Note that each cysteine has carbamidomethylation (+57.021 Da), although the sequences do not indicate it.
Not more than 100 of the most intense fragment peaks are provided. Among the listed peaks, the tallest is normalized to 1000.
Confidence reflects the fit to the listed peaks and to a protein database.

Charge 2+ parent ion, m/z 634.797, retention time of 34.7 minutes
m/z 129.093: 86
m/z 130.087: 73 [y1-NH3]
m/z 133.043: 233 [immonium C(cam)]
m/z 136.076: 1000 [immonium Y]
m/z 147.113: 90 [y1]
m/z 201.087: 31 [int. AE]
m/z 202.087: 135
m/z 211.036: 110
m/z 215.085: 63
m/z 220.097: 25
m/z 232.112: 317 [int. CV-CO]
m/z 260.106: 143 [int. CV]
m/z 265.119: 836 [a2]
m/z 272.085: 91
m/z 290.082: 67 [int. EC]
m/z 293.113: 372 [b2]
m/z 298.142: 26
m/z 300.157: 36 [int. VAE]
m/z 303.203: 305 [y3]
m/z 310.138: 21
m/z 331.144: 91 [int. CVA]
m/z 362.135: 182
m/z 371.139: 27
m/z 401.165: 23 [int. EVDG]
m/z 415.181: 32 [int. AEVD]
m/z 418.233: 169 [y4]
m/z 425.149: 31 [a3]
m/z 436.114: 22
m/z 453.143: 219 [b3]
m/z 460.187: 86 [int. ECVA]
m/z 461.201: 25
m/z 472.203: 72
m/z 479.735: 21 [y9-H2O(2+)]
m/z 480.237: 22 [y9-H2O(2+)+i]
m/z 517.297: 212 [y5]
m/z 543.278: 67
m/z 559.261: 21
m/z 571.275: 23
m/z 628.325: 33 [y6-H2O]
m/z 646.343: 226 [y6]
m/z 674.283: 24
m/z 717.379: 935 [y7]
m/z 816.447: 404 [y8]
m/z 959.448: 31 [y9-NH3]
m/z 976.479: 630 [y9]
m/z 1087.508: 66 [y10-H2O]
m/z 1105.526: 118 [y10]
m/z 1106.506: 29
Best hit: YECVAEVDGVK
Posterior probability: 0.99
Other contenders: none close
Modified residues: only the fixed ones | Calculated mass: 1267.5755 Da | Backbone bonds with an ion: 9 of 10 | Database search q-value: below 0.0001 | Species: Brucella abortus | Order not fixed by the main ion series: G9-V10

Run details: The sample was prepared from Brucella abortus. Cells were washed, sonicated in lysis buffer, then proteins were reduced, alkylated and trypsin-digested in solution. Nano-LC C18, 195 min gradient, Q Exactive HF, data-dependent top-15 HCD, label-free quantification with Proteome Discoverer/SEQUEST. Sample details: strain: 104-M; material: cells. Enzyme used for proteolysis: trypsin.